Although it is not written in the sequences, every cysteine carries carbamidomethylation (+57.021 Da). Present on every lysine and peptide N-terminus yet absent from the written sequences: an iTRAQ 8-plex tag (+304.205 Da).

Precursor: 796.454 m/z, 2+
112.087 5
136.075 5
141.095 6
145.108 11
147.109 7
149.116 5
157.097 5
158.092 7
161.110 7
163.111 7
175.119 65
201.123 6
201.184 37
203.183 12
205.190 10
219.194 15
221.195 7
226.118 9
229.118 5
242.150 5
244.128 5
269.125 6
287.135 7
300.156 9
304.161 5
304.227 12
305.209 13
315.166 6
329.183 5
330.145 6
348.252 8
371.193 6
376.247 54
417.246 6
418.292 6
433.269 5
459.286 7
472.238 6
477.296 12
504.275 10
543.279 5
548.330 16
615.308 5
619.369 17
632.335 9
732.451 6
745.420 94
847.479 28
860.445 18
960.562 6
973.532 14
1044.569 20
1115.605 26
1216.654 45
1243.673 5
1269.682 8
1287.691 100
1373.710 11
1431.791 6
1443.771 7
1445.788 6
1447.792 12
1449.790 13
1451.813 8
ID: ATAALDLQSLER - 0.99
Chemical formula: C61[13C]7H118N19[15N]O23; Protein: SET domain-containing protein (PTTT1_LOCUS2480, A0A8J9RY90); Location: 754-765; Species: Phaeodactylum tricornutum; Precursor neutral mass: 1590.893 Da
Ions assigned: Imm-R-NH3 (112.087); y1-NH3 (158.092); y1 (175.119); int. SL (201.123); int. TAA-H2O (226.118); int. LD (229.118); int. LQ (242.150); int. TAA (244.128); y2-NH3 (287.135); int. ALD (300.156); y2 (304.161); int. LQS (329.183); a1 (348.252); int. AALD (371.193); b1 (376.247); y3 (417.246); b2-H2O (459.286); b2 (477.296); y4 (504.275); b3 (548.330); y5-NH3 (615.308); b4 (619.369); y5 (632.335); b5 (732.451); y6 (745.420); b6 (847.479); y7 (860.445); b7 (960.562); y8 (973.532); y9 (1044.569); y10 (1115.605); y11 (1216.654)

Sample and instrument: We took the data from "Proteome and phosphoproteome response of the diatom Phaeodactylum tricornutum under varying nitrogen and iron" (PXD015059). Species: Phaeodactylum tricornutum. Sample conditions: material: cells. The protein sample was treated with trypsin for digestion. The experiment used LTQ Orbitrap Velos as its mass spectrometer.